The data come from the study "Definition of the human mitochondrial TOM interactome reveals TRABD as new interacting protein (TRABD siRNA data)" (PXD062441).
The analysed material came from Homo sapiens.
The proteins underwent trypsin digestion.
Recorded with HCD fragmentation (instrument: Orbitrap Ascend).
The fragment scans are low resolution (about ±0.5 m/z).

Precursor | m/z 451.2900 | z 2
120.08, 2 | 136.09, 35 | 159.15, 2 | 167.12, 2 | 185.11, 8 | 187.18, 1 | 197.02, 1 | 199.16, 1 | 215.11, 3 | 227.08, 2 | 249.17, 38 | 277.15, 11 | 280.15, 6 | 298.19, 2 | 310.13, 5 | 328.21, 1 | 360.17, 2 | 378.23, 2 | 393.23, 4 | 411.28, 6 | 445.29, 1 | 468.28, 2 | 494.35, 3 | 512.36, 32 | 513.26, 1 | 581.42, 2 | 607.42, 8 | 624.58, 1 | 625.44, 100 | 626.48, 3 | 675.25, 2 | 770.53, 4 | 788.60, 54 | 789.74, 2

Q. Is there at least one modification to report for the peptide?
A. Yes. Modification list: a heavy SILAC label on R7.

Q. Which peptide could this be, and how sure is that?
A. IYLTLLR(+10.01)
ID confidence: almost certain, 99%

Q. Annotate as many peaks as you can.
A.
y5 625.44
y6 788.60
a2 249.17
immonium Y 136.09
y4 512.36
b2 277.15
y5-H2O 607.42
y1 185.11
y2-H2O 280.15
y3 411.28
y6-H2O 770.53
y3-H2O 393.23
y5 M+1 626.48
y4-H2O 494.35
y6 M+1 789.74
y2 298.19
y4 M+1 513.26

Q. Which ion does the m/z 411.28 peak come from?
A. m/z 411.28 is due to y3, that is, the last 3 residues (LLR), charge 1+.

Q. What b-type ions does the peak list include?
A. b2.

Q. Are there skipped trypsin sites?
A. None were missed.

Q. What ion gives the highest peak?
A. Assignment for m/z 625.44: y5, i.e. the last 5 residues (LTLLR), charge 1+.